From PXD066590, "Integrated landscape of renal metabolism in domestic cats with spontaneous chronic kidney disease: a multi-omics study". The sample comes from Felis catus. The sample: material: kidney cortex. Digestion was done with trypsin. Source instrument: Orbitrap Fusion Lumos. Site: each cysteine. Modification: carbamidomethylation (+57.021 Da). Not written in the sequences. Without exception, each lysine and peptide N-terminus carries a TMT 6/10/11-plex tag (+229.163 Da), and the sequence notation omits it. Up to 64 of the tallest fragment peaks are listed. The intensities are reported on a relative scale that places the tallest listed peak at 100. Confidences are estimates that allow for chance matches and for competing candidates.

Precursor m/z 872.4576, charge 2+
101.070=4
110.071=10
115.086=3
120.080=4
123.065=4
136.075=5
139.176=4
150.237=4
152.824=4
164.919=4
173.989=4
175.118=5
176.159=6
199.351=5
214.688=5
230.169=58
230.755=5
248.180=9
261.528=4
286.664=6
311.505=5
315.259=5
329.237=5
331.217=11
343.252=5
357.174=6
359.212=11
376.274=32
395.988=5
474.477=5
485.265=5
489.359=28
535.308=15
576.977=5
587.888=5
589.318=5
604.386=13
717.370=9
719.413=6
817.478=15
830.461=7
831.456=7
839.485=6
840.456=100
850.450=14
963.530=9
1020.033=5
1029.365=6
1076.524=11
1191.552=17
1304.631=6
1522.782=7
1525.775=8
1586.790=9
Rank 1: EM(+15.99)FQIMDDIK
How sure: very strong
Molecular formula: C71[13C]8H128N14[15N]2O23S2
Calculated mass: 1742.8989 Da
Explained intensity: 62%
Cleavages seen: 7 of 9
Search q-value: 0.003
From protein: Alanine--glyoxylate aminotransferase (AGXT, P41689)
Position in protein: 74-83
Taxon: Felis catus
Peak labels:
101.070=4 <imm(Q)>
110.071=10 <none>
115.086=3 <none>
120.080=4 <imm(F)>
123.065=4 <none>
136.075=5 <none>
139.176=4 <none>
150.237=4 <none>
152.824=4 <none>
164.919=4 <none>
173.989=4 <none>
175.118=5 <none>
176.159=6 <none>
199.351=5 <none>
214.688=5 <none>
230.169=58 <tag ion>
230.755=5 <none>
248.180=9 <none>
261.528=4 <none>
286.664=6 <none>
311.505=5 <none>
315.259=5 <none>
329.237=5 <none>
331.217=11 <a1>
343.252=5 <none>
357.174=6 <none>
359.212=11 <b1>
376.274=32 <y1>
395.988=5 <none>
474.477=5 <none>
485.265=5 <none>
489.359=28 <y2>
535.308=15 <none>
576.977=5 <none>
587.888=5 <none>
589.318=5 <b3-64>
604.386=13 <y3>
717.370=9 <b4-64>
719.413=6 <y4>
817.478=15 <none>
830.461=7 <b5-64>
831.456=7 <none>
839.485=6 <none>
840.456=100 <prec-64(2+)>
850.450=14 <y5>
963.530=9 <y6>
1020.033=5 <none>
1029.365=6 <none>
1076.524=11 <b7-64>
1191.552=17 <b8-64>
1304.631=6 <b9-64>
1522.782=7 <none>
1525.775=8 <none>
1586.790=9 <none>